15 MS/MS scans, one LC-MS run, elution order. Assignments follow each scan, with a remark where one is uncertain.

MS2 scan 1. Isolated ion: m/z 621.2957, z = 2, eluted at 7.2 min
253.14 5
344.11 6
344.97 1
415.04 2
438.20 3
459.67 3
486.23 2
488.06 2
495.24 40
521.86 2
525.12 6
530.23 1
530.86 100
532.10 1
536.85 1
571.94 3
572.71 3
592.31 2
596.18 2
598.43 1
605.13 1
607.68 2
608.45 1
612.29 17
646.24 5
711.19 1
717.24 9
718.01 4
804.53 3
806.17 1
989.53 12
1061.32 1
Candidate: (+229.16)-EESAASGGAAY - near certain
Modified residues: a TMT 6/10/11-plex tag on the N-terminus
Elemental formula: C49[13C]4H81N12[15N]O21
Neutral mass: 1240.577 Da
Order not fixed by the main ion series: E1-A4, G7-A9, A10-Y11
Peak identities:
ion	m/z
y2	253.14
y5	438.20
y6	525.12
precursor-H2O^2	612.29
b4	646.24
b5	717.24
b6	804.53
b9	989.53

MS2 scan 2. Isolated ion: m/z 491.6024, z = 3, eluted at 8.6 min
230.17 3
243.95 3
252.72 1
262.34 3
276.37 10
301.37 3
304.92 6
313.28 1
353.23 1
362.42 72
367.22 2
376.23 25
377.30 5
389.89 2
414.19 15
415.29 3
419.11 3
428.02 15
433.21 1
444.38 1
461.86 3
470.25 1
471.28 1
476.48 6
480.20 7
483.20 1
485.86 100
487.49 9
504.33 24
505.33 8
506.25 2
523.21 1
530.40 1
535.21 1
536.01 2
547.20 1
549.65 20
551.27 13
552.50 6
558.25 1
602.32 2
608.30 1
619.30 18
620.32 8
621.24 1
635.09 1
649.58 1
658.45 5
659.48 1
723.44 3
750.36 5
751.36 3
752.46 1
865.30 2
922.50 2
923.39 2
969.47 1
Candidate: (+229.16)-ALHGDMDQK(+229.16) - near certain
Modified residues: a TMT 6/10/11-plex tag on the N-terminus and a TMT 6/10/11-plex tag on K9
Elemental formula: C57[13C]8H107N15[15N]2O19S
Neutral mass: 1471.785 Da
Order not fixed by the main ion series: A1-L2
Peak identities:
ion	m/z
b3^2	276.37
b4^2	304.92
b5^2	362.42
y1	376.23
y1 isotope	377.30
b2	414.19
b2 isotope	415.29
b6^2	428.02
y6^2	461.86
precursor-H2O^3	485.86
y2	504.33
y2 isotope	505.33
b8^2	549.65
b3	551.27
y3	619.30
y3 isotope	620.32
b5	723.44
y4	750.36
y4 isotope	751.36
y6	922.50
y6 isotope	923.39
b7	969.47

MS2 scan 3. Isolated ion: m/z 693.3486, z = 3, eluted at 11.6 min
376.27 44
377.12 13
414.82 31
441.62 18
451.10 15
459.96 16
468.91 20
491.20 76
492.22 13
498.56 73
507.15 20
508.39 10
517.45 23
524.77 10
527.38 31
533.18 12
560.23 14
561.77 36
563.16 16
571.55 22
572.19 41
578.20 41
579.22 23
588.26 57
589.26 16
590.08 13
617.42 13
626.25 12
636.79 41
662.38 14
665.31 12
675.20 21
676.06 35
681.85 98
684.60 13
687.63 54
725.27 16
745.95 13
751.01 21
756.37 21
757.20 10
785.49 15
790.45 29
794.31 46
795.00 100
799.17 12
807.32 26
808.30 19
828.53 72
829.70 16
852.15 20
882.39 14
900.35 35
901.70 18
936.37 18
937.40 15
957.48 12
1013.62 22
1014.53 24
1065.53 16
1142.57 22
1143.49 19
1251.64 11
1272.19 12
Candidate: (+229.16)-TQEPAGSLEENN(+0.98)SDK(+229.16) - toss-up; or (+229.16)-TQEPAGSLEEN(+0.98)NSDK(+229.16) - toss-up
The site of the modification is ambiguous.
Neutral mass: 2077.024 Da
Peak identities (first sequence):
ion	m/z
y1	376.27
y1 isotope	377.12
y6^2	468.91
y2	491.20
y2 isotope	492.22
b8^2	507.15
y7^2	533.18
a3 or y3-H2O	560.23
b9^2	572.19
y3	578.20
b3	588.26
b3 isotope	589.26
b10^2	636.79
precursor-H2O^3	687.63
y12^2	745.95
b12^2	751.01
b5	756.37
b5 isotope	757.20
b13^2	794.31
y5	807.32
b14^2	852.15
b7-H2O	882.39
b7	900.35
y6	936.37
b8	1013.62
y7	1065.53
b9	1142.57
b9 isotope	1143.49

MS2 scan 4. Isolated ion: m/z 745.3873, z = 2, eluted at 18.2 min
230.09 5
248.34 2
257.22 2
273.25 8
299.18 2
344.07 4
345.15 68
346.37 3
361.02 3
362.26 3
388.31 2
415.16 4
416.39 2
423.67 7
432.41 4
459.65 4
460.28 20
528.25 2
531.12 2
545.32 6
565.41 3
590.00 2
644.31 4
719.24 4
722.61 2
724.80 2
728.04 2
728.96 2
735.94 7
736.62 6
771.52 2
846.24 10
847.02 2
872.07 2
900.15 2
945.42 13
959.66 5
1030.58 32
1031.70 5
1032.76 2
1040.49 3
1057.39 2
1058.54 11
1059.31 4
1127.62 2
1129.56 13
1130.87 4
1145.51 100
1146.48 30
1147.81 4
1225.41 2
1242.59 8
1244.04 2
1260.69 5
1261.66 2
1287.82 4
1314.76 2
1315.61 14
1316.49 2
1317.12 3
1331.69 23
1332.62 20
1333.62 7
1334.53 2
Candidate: (+229.16)-N(+0.98)DASEVVLAGER - near certain
Modified residues: a TMT 6/10/11-plex tag on the N-terminus and deamidation on N1
Elemental formula: C59[13C]4H105N16[15N]O24
Neutral mass: 1488.760 Da
Order not fixed by the main ion series: S4-V6, G10-E11
Peak identities:
ion	m/z
y3-NH3	344.07
b1	345.15
y3	361.02
y4-NH3	415.16
b2	460.28
y5-NH3	528.25
b3	531.12
y5	545.32
y6	644.31
a5	719.24
b6	846.24
b7	945.42
y10	1030.58
y10 isotope	1031.70
b8-H2O	1040.49
b8	1058.54
y11-H2O	1127.62
b9	1129.56
y11	1145.51
y11 isotope	1146.48
b11	1315.61
b11 isotope	1316.49

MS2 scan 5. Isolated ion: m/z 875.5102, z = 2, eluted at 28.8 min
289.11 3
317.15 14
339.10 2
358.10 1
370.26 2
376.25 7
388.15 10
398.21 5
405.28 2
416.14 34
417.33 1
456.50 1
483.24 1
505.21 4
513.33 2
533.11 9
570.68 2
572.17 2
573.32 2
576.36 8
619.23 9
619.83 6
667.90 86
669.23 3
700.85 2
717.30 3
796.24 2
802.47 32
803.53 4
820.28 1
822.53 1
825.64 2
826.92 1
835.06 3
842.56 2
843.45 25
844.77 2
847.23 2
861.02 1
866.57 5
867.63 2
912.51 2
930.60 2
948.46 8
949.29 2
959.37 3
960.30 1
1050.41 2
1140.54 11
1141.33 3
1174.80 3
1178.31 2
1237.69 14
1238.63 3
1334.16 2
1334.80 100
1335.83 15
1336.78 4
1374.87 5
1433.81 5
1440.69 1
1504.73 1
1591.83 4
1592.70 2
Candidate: (+229.16)-SVPPPIQPEAEK(+229.16) - near certain
Modified residues: a TMT 6/10/11-plex tag on the N-terminus and a TMT 6/10/11-plex tag on K12
Elemental formula: C74[13C]8H134N16[15N]2O23
Neutral mass: 1749.006 Da
Order not fixed by the main ion series: P5-Q7, P8-E9
Peak identities:
ion	m/z
a1	289.11
b1	317.15
y1	376.25
a2	388.15
b2-H2O	398.21
b2	416.14
b2 isotope	417.33
y2	505.21
y3	576.36
y9^2	619.23
y10^2	667.90
y5	802.47
y5 isotope	803.53
precursor-H2O^2	866.57
y6-H2O	912.51
b7	948.46
b7 isotope	949.29
y8	1140.54
b9	1174.80
y9	1237.69
y9 isotope	1238.63
y10	1334.80
y10 isotope	1335.83
b11	1374.87
y11	1433.81

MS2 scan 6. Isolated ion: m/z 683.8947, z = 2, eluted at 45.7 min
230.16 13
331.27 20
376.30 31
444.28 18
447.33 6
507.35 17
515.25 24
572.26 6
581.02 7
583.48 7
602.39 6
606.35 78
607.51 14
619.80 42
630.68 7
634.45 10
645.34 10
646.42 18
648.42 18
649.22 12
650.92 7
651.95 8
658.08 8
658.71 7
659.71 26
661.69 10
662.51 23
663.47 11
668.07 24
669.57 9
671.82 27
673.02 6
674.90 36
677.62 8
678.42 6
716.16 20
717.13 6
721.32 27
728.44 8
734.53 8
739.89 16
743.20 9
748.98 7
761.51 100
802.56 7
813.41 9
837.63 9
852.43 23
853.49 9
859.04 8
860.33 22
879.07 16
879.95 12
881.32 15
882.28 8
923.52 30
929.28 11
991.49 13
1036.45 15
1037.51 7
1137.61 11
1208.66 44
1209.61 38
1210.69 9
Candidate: (+229.16)-TLAMDVMK(+229.16) - near certain
Modified residues: a TMT 6/10/11-plex tag on the N-terminus and a TMT 6/10/11-plex tag on K8
Elemental formula: C54[13C]8H109N11[15N]2O16S2
Neutral mass: 1365.775 Da
Order not fixed by the main ion series: none
Peak identities:
ion	m/z
b1	331.27
y1	376.30
b2	444.28
y2	507.35
b3	515.25
y3	606.35
y3 isotope	607.51
b4	646.42
precursor-H2O^2	674.90
y4	721.32
b5	761.51
y5	852.43
y5 isotope	853.49
y6	923.52
b7	991.49
y7	1036.45
y7 isotope	1037.51

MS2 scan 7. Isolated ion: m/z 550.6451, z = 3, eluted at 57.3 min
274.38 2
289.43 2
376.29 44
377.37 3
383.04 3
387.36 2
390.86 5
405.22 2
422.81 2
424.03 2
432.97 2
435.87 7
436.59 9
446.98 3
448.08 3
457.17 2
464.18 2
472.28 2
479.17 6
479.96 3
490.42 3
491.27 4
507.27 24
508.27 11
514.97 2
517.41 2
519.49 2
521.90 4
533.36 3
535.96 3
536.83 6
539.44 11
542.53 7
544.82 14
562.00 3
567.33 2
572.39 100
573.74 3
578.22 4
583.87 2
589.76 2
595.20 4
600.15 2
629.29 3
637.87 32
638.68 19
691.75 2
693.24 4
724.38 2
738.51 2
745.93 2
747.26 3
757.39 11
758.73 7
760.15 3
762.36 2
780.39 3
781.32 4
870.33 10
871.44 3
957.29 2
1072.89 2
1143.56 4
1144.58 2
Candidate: (+229.16)-EIGN(+0.98)IISDAMK(+229.16) - very likely
Modified residues: a TMT 6/10/11-plex tag on the N-terminus, deamidation on N4 and a TMT 6/10/11-plex tag on K11
Elemental formula: C66[13C]8H126N14[15N]2O23S
Neutral mass: 1648.913 Da
Order not fixed by the main ion series: E1-I2, G3-I5
Peak identities:
ion	m/z
y1	376.29
y1 isotope	377.37
y5^2	390.86
b6^2	435.87
b2	472.28
y2	507.27
y2 isotope	508.27
b8^2	536.83
precursor-H2O^3	544.82
b9^2	572.39
y3	578.22
b10^2	637.87
y4	693.24
b5	757.39
y5	780.39
b6	870.33
b6 isotope	871.44
b9	1143.56
b9 isotope	1144.58

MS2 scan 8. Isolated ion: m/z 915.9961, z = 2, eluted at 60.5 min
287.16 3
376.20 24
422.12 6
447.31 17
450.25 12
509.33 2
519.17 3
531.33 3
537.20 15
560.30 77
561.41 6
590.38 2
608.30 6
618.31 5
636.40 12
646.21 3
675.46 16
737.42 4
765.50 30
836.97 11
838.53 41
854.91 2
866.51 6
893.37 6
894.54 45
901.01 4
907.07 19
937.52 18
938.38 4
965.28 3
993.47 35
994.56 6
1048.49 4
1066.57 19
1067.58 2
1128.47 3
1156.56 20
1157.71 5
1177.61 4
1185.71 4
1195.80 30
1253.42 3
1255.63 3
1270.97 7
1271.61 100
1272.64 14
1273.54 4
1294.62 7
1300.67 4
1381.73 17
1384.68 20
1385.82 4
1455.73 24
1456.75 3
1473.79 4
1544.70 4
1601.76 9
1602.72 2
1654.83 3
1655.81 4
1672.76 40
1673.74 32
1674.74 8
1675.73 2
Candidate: (+229.16)-GYSVEEVYDLAK(+229.16) - near certain
Modified residues: a TMT 6/10/11-plex tag on the N-terminus and a TMT 6/10/11-plex tag on K12
Elemental formula: C78[13C]8H133N15[15N]2O26
Neutral mass: 1829.978 Da
Order not fixed by the main ion series: none
Peak identities:
ion	m/z
b1	287.16
y1	376.20
a2	422.12
y2	447.31
b2	450.25
a3	509.33
b3-H2O	519.17
b3	537.20
y3	560.30
y3 isotope	561.41
a4	608.30
b4-H2O	618.31
b4	636.40
y4	675.46
a5	737.42
b5	765.50
y5	838.53
a6	866.51
b6	894.54
precursor-H2O^2	907.07
y6	937.52
y6 isotope	938.38
b7	993.47
b7 isotope	994.56
y7-H2O	1048.49
y7	1066.57
y7 isotope	1067.58
b8	1156.56
b8 isotope	1157.71
y8-H2O	1177.61
y8	1195.80
b9	1271.61
b9 isotope	1272.64
y9	1294.62
y10	1381.73
b10	1384.68
b10 isotope	1385.82
b11	1455.73
b11 isotope	1456.75
y11	1544.70

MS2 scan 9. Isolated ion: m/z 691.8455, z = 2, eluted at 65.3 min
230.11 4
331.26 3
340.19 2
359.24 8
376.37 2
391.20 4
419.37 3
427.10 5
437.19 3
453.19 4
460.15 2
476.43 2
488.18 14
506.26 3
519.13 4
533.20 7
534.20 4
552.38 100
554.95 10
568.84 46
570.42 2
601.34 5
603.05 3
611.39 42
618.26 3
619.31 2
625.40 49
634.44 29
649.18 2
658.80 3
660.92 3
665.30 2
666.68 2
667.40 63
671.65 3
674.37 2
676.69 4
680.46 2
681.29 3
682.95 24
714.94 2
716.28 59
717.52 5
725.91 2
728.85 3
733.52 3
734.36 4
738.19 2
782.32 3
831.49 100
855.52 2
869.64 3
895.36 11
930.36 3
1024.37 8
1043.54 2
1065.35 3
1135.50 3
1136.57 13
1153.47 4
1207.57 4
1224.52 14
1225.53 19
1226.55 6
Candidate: (+229.16)-EELDDVIALD + a sodium ion in place of a proton (+21.982 Da) (site open) - very likely
Neutral mass: 1381.676 Da
Peak identities:
ion	m/z
a1	331.26
y3	340.19
b1	359.24
y4	453.19
a2	460.15
b2	488.18
y5	552.38
b3	601.34
y6	667.40
precursor-H2O^2	682.95
b4	716.28
y7	782.32
b5	831.49
y8	895.36
b6	930.36
y9	1024.37
b7	1043.54

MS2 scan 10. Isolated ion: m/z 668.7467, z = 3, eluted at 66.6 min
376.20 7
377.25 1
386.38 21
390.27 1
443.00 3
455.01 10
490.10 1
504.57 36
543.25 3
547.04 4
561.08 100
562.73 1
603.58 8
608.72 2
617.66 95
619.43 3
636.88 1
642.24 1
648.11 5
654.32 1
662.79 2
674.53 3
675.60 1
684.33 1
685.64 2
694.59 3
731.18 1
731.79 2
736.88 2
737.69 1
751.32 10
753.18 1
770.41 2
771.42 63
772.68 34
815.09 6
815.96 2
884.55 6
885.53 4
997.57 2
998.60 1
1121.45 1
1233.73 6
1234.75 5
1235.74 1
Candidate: (+229.16)-AIEVHEVLLPGLQK(+229.16) - near certain
Modified residues: a TMT 6/10/11-plex tag on the N-terminus and a TMT 6/10/11-plex tag on K14
Elemental formula: C87[13C]8H160N20[15N]2O24
Neutral mass: 2003.218 Da
Order not fixed by the main ion series: A1-E3, V4-L8, L12-Q13
Peak identities:
ion	m/z
y1	376.20
y1 isotope	377.25
y5^2 or a2	386.38
y6^2	443.00
b6^2 or y10^3	455.01
b7^2 or y2	504.57
b3	543.25
b8^2	561.08
b9^2 or y3	617.66
y4	674.53
y4 isotope	675.60
b11^2	694.59
y11^2	731.79
b12^2 or a5	751.32
y5	771.42
b13^2	815.09
y6	884.55
y6 isotope	885.53
b9	1233.73
b9 isotope	1234.75

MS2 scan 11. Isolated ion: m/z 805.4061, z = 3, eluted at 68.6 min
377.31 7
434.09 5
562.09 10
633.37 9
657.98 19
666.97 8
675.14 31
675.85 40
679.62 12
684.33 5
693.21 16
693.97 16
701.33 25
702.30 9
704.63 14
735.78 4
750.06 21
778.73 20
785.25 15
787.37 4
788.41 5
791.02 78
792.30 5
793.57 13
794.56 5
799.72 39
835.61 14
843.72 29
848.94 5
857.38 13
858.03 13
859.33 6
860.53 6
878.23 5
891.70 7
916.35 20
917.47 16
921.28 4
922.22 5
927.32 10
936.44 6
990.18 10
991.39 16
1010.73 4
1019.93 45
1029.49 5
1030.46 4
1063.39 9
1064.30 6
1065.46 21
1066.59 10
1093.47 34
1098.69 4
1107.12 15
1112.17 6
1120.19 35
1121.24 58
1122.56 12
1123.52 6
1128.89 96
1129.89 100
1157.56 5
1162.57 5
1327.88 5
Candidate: none found
Neutral mass: 2413.196 Da

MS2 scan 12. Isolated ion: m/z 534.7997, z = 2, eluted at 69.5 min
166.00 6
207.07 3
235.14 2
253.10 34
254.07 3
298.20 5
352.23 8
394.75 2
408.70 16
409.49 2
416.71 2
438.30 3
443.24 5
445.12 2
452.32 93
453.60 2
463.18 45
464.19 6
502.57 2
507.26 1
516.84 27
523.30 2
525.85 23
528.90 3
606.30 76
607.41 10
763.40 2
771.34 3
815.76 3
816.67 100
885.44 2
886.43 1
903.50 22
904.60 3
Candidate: (+229.16)-ASFAPISF - likely
Neutral mass: 1067.585 Da
Peak identities:
ion	m/z
y1	166.00
y2-H2O	235.14
y2	253.10
y4-H2O	445.12
y4	463.18
y4 isotope	464.19
a3	507.26
precursor-H2O^2	525.85
b4	606.30
b4 isotope	607.41
b7-H2O	885.44
b7	903.50
b7 isotope	904.60

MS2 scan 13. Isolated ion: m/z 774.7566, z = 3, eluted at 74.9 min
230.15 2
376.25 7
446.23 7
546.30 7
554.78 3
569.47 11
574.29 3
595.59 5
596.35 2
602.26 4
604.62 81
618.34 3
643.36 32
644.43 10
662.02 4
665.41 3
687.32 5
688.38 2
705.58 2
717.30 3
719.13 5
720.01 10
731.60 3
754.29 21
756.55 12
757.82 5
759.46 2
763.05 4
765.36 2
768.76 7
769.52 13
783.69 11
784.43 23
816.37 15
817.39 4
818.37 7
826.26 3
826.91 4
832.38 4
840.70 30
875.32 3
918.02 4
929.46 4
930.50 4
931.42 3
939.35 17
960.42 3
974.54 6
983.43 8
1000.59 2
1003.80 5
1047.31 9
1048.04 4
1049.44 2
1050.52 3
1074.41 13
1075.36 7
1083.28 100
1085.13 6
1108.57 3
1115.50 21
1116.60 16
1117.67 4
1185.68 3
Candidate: no reliable match
Neutral mass: 2321.248 Da

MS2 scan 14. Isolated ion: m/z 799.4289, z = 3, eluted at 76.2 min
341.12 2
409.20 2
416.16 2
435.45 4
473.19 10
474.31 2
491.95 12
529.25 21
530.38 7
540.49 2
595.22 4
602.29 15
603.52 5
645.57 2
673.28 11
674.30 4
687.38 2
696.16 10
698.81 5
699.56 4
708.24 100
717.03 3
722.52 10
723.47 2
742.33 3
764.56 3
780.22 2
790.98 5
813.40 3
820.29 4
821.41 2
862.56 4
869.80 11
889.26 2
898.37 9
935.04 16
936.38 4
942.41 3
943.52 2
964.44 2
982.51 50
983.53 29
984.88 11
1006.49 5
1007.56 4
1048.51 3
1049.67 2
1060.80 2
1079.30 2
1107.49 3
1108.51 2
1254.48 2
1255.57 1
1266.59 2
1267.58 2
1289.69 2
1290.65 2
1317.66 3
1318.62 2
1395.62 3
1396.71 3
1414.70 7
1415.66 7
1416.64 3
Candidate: (+229.16)-DAIPENLPPLTADFAED(-18.01)K(+229.16) - likely; or (+229.16)-DAIPENLPPLTADFAE(-18.01)DK(+229.16) - long shot
The site of the modification is ambiguous.
Neutral mass: 2395.265 Da
Peak identities (first sequence):
ion	m/z
b2	416.16
y2	473.19
y2 isotope	474.31
b7^2	491.95
b3	529.25
b3 isotope	530.38
y3	602.29
b10^2	645.57
y4	673.28
y4 isotope	674.30
b11^2	696.16
y11-H2O^2	698.81
y11^2	708.24
b12-H2O^2	722.52
y12^2	764.56
y5	820.29
b14^2	862.56
b15^2	898.37
b7	982.51
b7 isotope	983.53
y7	1006.49
y7 isotope	1007.56
y8	1107.49
y8 isotope	1108.51
b10	1289.69
b10 isotope	1290.65
y10	1317.66
y10 isotope	1318.62
y11-H2O	1396.71
y11	1414.70
y11 isotope	1415.66

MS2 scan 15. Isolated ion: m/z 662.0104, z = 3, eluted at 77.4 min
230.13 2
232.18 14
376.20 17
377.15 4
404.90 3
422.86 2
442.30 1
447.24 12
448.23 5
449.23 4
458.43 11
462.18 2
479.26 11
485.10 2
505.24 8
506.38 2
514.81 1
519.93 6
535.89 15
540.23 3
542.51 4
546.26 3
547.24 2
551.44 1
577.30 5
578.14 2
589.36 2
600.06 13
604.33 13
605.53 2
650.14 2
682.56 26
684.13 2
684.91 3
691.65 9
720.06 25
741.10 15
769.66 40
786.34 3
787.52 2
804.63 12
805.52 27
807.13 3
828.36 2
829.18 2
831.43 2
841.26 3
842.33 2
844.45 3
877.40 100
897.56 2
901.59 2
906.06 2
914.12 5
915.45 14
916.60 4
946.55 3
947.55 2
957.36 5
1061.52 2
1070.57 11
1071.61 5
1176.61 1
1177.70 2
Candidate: (+229.16)-VIFLEDDDVAAVVDGR with a sodium ion in place of a proton (+21.982 Da); the site is not settled - toss-up
Neutral mass: 1983.009 Da
Peak identities:
ion	m/z
y2	232.18
y9^2	462.18
y10^2	519.93
y11^2	577.30
b8^2	600.06
b10^2	684.91
b12^2	769.66
y8	786.34
y8 isotope	787.52
b5	831.43
b14^2	877.40
b6	946.55

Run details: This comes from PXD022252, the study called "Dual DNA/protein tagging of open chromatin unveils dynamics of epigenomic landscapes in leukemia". Sample origin: Homo sapiens. The sample: material: nuclear lysate; extract: streptavidin enrichment of biotin-tagged chromatin proteins. Proteolysis was carried out with trypsin. Precursors were fragmented using CID; instrument: LTQ Orbitrap. MS2 resolution: low (0.5 m/z tolerance).